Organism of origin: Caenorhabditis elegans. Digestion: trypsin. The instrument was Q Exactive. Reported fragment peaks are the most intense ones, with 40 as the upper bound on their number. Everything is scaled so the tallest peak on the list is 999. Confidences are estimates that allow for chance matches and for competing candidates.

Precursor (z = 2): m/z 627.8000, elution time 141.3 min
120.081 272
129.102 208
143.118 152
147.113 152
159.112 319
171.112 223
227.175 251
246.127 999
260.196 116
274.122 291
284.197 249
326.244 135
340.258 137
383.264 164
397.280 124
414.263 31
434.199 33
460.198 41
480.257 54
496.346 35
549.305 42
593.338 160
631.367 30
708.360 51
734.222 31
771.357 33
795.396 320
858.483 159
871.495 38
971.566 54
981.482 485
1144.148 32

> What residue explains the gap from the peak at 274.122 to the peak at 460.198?
Subtraction gives 186.076, which matches the residue mass of tryptophan (W) (186.079).

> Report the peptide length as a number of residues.
10 residues long.

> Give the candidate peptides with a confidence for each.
{"C(cam)LWSDLFTGR": "99%"}

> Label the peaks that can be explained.
immonium F at 120.081, a2+ at 246.127, b2+ at 274.122, b3+ at 460.198, y4+ at 480.257, y5+ at 593.338, y6+ at 708.360, y7+ at 795.396, y8+ at 981.482

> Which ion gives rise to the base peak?
The ion a2+ accounts for m/z 246.127: the first 2 residues (CL), charge 1+, minus CO.